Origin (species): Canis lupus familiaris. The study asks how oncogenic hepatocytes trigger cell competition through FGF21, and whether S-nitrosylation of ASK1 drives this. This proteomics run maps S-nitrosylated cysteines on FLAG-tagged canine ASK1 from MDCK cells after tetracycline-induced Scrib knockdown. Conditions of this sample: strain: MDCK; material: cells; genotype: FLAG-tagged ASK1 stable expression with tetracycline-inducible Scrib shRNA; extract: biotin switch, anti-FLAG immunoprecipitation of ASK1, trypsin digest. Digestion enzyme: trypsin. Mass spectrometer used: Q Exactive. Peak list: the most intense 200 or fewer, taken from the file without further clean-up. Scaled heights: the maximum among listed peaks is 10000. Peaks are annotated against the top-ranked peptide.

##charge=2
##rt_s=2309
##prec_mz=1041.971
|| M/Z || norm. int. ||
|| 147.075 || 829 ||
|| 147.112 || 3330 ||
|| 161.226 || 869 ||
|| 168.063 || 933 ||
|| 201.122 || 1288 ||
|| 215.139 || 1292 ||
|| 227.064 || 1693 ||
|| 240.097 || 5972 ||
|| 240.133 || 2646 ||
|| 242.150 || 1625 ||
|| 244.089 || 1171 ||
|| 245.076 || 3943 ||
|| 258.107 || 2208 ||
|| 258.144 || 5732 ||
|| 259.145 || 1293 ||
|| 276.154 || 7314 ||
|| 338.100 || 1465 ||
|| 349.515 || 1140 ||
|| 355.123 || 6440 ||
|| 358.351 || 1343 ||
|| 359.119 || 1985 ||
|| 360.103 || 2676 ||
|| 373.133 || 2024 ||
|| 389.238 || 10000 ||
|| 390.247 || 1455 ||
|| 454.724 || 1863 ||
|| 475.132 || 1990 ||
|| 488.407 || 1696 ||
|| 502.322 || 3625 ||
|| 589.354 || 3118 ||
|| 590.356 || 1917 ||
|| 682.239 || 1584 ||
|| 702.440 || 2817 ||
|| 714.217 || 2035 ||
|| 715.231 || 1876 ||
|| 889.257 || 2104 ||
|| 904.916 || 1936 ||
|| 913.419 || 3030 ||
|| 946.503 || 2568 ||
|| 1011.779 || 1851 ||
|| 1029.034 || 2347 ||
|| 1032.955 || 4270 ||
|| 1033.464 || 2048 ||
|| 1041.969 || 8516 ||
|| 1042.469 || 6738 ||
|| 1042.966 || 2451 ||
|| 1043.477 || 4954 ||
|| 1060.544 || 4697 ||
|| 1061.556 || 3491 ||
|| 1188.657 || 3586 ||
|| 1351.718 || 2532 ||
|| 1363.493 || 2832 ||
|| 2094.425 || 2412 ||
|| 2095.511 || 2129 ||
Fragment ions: 147.112 is y1 | 276.154 is y2 | 389.238 is y3 | 502.322 is y4 | 589.354 is y5 | 702.440 is y6 | 946.503 is y8 | 1060.544 is y9 | 1188.657 is y10 | 1351.718 is y11 | 913.419 is y15++ | 258.107 is b2 | 373.133 is b3 | 258.144 is y2-H2O | 904.916 is y15-NH3++ | 240.097 is b2-H2O | 355.123 is b3-H2O | 714.217 is b6-H2O | 1363.493 is b11-H2O | 682.239 is b11-H2O++ | 1032.955 is parent-H2O++ | 1041.969 is parent++ | 201.122 is internal-LS | 227.064 is internal-DE-H2O | 245.076 is internal-DE | 359.119 is internal-NED | 360.103 is internal-DED | 259.145 is y2-H2O 13C | 590.356 is y5 13C | 1033.464 is parent-H2O++ 13C | 1042.469 is parent++ 13C | 1042.966 is parent++ 13C2 | 1043.477 is parent++ 13C3 | 1061.556 is y9 13C
Call: EQDEDDYKNEDLSILEK
Conf.: almost certain, 99%
PTMs: none
Monoisotopic mass: 2081.9277 Da
Intensity explained: 79%
Backbone bonds with an ion: 12 of 16
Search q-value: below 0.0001
Residues whose order the peaks leave open: E1-Q2, E4-D6, E10-D11